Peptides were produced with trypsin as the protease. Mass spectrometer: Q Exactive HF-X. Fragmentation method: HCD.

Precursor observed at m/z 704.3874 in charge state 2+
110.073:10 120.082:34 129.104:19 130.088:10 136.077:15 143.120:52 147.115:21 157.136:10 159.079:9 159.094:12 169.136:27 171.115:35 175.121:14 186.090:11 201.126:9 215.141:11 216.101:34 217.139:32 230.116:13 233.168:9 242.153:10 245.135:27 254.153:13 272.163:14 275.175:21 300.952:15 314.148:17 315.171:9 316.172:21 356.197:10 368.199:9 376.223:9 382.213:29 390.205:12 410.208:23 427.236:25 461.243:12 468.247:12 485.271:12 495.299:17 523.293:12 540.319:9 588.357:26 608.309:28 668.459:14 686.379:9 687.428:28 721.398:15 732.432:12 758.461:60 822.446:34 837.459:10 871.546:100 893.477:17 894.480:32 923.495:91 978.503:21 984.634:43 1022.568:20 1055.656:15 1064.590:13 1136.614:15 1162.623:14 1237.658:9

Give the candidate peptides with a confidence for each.
GITNVTTIFADGAK (0.99)

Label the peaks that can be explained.
923.495 y9 | 143.120 a2 | 171.115 b2 | 822.446 y8 | 120.082 imm(F) | 608.309 y6 | 147.115 y1 | 275.175 y3 | 1022.568 y10 | 129.104 y1-H2O | 721.398 y7 | 1136.614 y11 | 272.163 b3 | 254.153 b3-H2O | 468.247 b5-NH3 | 485.271 b5 | 390.205 y4 | 461.243 y5 | 130.088 y1-NH3 | 201.126 y2-NH3 | 315.171 int. TNV | 368.199 b4-H2O | 1237.658 y12

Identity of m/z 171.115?
What appears at m/z 171.115 is b2, namely the first 2 residues (GI), charge 1+.